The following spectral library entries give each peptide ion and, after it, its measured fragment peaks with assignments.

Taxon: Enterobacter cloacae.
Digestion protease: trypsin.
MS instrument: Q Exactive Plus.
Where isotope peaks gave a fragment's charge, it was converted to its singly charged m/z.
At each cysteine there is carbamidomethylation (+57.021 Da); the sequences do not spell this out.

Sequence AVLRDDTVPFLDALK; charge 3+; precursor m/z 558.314
120.0811 <381> F immonium
127.0868 <112>
129.1027 <252> y1-H2O
130.0649 <86>
130.0859 <94> y1-NH3
136.0761 <335>
143.1181 <184> a2
147.1133 <151> y1
157.1331 <94>
159.0913 <116>
171.1125 <94> b2
173.1289 <138>
175.1194 <325>
186.1239 <73>
197.1289 <144>
199.1801 <66>
201.1238 <70>
215.1400 <135>
217.1345 <135>
223.1078 <76>
230.0783 <53>
233.1294 <79>
233.1655 <84>
240.1712 <194>
243.1342 <95>
245.1290 <111>
246.1243 <183>
274.1198 <253>
290.1466 <62>
298.1742 <77> internal TVP
300.1573 <51> internal LDA
319.1407 <58>
331.2351 <69> y3
371.6888 <58>
373.1887 <66>
427.2066 <209>
456.2254 <120>
473.2435 <71> internal PFLD
474.2379 <105>
523.2875 <59>
527.2625 <127>
540.2870 <137>
541.3013 <71>
544.2808 <94> internal PFLDA
545.2757 <264>
611.3293 <312>
658.3711 <82>
670.3503 <204> b6
706.4164 <135> y6
727.3812 <125>
742.3685 <274>
743.3971 <103> y13-NH3²⁺
753.3902 <315> b7-H2O
761.4268 <54>
771.4006 <766> b7
799.4523 <106>
803.4683 <1000> y7
842.4785 <208> a8
858.5081 <101>
870.4704 <246> b8
1013.5245 <66>
1345.6333 <86>
1656.7644 <112>
1673.7682 <337>
Match confidence: 0.99